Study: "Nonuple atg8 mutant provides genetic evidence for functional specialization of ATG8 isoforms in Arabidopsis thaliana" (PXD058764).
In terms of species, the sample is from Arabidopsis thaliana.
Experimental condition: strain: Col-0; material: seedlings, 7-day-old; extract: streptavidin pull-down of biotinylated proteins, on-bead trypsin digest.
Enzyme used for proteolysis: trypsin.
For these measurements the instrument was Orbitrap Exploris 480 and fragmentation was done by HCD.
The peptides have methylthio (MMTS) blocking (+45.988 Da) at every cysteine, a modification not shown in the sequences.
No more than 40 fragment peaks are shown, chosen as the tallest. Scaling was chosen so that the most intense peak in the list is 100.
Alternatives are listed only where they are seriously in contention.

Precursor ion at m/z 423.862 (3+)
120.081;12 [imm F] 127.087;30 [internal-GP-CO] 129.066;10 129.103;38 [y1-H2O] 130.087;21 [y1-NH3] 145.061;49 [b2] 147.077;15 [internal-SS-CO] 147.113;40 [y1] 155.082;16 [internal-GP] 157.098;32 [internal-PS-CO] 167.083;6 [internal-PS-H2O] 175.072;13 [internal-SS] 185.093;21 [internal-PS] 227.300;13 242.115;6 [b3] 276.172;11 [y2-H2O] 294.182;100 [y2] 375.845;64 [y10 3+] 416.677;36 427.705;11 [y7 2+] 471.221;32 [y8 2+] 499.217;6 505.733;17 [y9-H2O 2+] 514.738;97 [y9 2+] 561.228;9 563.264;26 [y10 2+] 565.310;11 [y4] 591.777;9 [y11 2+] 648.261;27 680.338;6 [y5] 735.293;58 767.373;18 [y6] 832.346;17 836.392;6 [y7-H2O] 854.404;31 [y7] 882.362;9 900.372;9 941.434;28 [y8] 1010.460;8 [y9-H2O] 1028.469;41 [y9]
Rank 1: SGPSSSSDRDFK 0.99
Mods: none
Elemental formula: C51H80N16O22
Intensity explained: 81%
Precursor neutral mass: 1268.564 Da
Order not shown by the fragments: R9-D10